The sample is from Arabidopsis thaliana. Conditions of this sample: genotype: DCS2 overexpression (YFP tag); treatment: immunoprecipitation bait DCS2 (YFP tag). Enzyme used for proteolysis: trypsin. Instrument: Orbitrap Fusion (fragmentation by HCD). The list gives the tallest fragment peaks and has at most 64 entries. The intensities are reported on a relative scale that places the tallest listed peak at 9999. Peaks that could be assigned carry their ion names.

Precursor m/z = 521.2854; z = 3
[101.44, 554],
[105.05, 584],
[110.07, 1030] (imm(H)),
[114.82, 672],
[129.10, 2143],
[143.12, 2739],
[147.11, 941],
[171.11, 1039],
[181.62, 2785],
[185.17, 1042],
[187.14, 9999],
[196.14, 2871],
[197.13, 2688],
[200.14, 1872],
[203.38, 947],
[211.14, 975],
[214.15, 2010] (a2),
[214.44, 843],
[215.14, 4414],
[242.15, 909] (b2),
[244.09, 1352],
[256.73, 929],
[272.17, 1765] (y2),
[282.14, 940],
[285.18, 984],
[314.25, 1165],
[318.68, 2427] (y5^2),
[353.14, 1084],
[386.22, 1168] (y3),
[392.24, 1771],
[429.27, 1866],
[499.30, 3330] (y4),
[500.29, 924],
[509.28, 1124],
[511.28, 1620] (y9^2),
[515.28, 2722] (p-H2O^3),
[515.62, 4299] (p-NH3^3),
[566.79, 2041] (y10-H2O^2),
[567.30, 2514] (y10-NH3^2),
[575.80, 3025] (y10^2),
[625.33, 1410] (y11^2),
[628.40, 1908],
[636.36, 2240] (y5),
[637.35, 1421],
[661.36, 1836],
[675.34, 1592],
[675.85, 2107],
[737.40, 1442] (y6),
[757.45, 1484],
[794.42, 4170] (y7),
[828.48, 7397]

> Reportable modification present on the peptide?
Nope.

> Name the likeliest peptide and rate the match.
* QLAVENLGTHLNPR (near certain, 99%)

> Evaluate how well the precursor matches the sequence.
Error -1.8 ppm vs. calculated m/z 521.2864.